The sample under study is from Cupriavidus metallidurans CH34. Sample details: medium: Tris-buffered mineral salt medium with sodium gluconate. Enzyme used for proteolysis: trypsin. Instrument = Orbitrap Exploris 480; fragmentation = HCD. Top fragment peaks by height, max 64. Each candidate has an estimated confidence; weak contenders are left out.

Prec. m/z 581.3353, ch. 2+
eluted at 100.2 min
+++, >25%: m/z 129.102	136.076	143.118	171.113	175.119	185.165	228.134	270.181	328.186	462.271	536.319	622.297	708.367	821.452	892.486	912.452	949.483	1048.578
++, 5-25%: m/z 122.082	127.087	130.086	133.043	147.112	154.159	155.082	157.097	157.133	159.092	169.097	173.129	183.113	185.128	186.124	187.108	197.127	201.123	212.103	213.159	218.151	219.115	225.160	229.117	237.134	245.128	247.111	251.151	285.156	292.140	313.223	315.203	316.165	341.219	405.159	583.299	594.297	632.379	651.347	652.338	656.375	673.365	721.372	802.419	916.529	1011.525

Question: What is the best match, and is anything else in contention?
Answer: IGVALGN(deam)FITR
Confidence in the match: high

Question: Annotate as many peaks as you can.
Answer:
* 175.119 = y1
* 536.319 = y4
* 651.347 = y5
* 708.367 = y6
* 821.452 = y7
* 892.486 = y8
* 1048.578 = y10
* 171.113 = b2
* 270.181 = b3
* 341.219 = b4
* 143.118 = a2
* 313.223 = a4
* 228.134 = internal-GVA

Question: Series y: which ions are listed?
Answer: y1, y4, y5, y6, y7, y8 and y10.

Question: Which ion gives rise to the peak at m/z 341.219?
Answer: The ion observed at m/z 341.219 is b4. It represents the first 4 residues (IGVA), charge 1+.

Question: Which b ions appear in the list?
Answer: b2, b3 and b4.